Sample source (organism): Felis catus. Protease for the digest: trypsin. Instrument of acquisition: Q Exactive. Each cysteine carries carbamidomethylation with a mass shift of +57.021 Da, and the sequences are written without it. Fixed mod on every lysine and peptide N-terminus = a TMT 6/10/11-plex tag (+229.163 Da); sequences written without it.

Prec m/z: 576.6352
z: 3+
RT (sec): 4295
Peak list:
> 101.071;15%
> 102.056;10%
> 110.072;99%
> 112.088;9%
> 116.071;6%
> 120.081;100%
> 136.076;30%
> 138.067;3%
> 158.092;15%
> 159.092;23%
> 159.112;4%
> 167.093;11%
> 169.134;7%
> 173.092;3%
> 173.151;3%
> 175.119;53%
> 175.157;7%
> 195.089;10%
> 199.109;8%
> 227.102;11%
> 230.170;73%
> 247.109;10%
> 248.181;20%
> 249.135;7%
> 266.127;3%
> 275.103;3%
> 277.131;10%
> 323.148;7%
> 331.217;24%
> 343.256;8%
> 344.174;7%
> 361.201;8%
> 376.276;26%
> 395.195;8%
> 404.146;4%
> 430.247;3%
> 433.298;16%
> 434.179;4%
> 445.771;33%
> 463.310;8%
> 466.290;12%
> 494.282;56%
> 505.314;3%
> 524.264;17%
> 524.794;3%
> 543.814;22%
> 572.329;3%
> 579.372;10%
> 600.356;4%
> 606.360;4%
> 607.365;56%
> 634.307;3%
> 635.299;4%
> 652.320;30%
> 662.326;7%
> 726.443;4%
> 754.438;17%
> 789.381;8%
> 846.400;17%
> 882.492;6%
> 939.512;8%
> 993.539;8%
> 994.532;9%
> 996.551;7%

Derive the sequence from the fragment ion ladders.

Converting the precursor at m/z 576.6352 (3+) to neutral mass gives 1726.884 Da.

From the C-terminus, the y series, with water plus one proton (19.018) as its origin:
y1 175.119: +156.101 = R
y2 361.201: +186.082 = W
y3 524.264: +163.063 = Y
y4 652.320: +128.056 = Q
y5 789.381: +137.061 = H
y6 846.400: +57.019 = G
Final y -> MH+: 881.49 = residues not identified by this step

Series: b; read from: N-terminus; start: a proton (1.007):
b1 331.217: +330.210 = T with the terminal +229.16
b2 494.282: +163.065 = Y
b3 607.365: +113.083 = L/I
b4 754.438: +147.073 = F
b5 882.492: +128.054 = Q
b6 939.512: +57.020 = G

TYLFQGHQYWR, calculated mass 1726.878 Da, is the peptide that was matched. These steps cannot tell L from I.

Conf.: very strong
Assigned peaks: 175.119 -> y1; 361.201 -> y2; 524.264 -> y3; 652.320 -> y4; 789.381 -> y5; 395.195 -> y5(2+); 846.400 -> y6; 331.217 -> b1; 494.282 -> b2; 607.365 -> b3; 754.438 -> b4; 882.492 -> b5; 939.512 -> b6; 158.092 -> y1-NH3; 344.174 -> y2-NH3; 634.307 -> y4-H2O; 635.299 -> y4-NH3; 466.290 -> a2; 579.372 -> a3; 726.443 -> a4; 167.093 -> int. GH-CO; 195.089 -> int. GH; 266.127 -> int. HQ; 323.148 -> int. QGH; 101.071 -> imm. Q; 110.072 -> imm. H; 112.088 -> imm. R-NH3; 120.081 -> imm. F; 136.076 -> imm. Y; 159.092 -> imm. W; 230.170 -> intact tag